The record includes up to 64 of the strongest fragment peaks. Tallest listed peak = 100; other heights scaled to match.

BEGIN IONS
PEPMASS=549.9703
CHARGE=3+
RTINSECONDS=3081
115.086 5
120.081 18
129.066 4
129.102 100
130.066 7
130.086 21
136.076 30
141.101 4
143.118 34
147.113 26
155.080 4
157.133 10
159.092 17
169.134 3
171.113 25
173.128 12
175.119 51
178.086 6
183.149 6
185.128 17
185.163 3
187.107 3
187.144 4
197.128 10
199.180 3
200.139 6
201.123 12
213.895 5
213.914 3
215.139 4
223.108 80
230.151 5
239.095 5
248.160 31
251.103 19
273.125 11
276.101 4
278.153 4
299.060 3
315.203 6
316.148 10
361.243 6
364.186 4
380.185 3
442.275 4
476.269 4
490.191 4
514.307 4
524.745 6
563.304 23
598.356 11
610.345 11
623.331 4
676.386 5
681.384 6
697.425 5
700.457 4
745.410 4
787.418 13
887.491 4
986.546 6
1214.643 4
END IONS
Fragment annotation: 129.102 (y1-H2O), 130.086 (y1-NH3), 143.118 (a2), 147.113 (y1), 171.113 (b2), 230.151 (y2-H2O), 248.160 (y2), 316.148 (int(ISD)), 361.243 (y3), 476.269 (y4), 563.304 (y5), 598.356 (b6), 676.386 (y6), 697.425 (b7), 787.418 (y7-NH3), 986.546 (y9-CH4SO)
Peptide candidates: {"VAAKLDVM(ox)QISDITK": "99%"}
Elemental formula: C71H126N18O24S; Monoisotopic mass: 1646.8913 Da; Bonds covered: 9 of 14; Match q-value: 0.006; Protein: Electron transfer flavoprotein subunit alpha (SAMN04488557_3623, A0A1I7NU88)

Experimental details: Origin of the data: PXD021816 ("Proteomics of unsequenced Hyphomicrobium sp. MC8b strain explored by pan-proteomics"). The sample originates from Hyphomicrobium sp. MC8b. Recorded for this sample: strain: MC8b; material: cells; medium: mineral minimal medium; time: exponential phase; genome: PRJEB40967. The proteins underwent trypsin digestion. Measured on Q Exactive HF.